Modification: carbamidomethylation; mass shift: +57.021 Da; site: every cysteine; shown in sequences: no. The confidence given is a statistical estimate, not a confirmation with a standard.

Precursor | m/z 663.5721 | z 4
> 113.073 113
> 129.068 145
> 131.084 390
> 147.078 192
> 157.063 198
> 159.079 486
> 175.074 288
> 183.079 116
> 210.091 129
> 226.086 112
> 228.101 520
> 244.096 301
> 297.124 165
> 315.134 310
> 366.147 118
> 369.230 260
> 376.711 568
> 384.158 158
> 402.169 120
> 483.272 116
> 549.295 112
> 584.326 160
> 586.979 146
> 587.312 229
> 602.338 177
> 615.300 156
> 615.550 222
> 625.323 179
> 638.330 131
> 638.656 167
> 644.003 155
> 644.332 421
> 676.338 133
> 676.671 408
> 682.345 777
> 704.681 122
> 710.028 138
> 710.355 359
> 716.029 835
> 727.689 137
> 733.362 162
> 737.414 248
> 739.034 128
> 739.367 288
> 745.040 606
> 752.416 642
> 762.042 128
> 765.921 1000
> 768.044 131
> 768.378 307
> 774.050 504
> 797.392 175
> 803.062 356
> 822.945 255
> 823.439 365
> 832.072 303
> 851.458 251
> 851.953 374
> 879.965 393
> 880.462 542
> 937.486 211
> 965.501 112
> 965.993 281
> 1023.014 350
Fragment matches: 369.230 y3 | 483.272 y4 | 584.326 y5 | 752.416 y7 | 376.711 y7^2+ | 602.338 y11^2+ | 737.414 y14^2+ | 765.921 y15^2+ | 822.945 y16^2+ | 851.458 y17^2+ | 879.965 y18^2+ | 586.979 y18^3+ | 965.501 y20^2+ | 644.003 y20^3+ | 159.079 b2 | 638.330 y6-NH3 | 228.101 b3-H2O | 315.134 b4-H2O | 402.169 b5-H2O | 131.084 a2 | 587.312 y18^3+ M+1 | 823.439 y16^2+ M+1 | 851.953 y17^2+ M+1 | 880.462 y18^2+ M+1
Putative peptide: ASSSSSTNGNGGNGGGRPPKEPATNPPR (probable)
Mods: none | Elemental formula: C105H171N39O42 | Precursor mass error: +5.6 ppm | Matched intensity: 44% | Bonds covered: 12 of 27 | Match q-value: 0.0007 | From protein: Serine protease (CKN69_02795, A0A2R8A4C0) | Residues: 53-80 | Taxon: Carnobacterium divergens | Residues the ladder does not order: A1-S2, S3-N8, G9-N10, G15-R17, P18-E21, P22-A23, P26-R28

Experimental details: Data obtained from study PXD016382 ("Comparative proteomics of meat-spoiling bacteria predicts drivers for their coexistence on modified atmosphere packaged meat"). Sample details: material: bacterial cells; medium: meat simulation medium; time: exponential growth phase. Proteins were digested with trypsin. These are HCD spectra acquired on Q Exactive HF-X.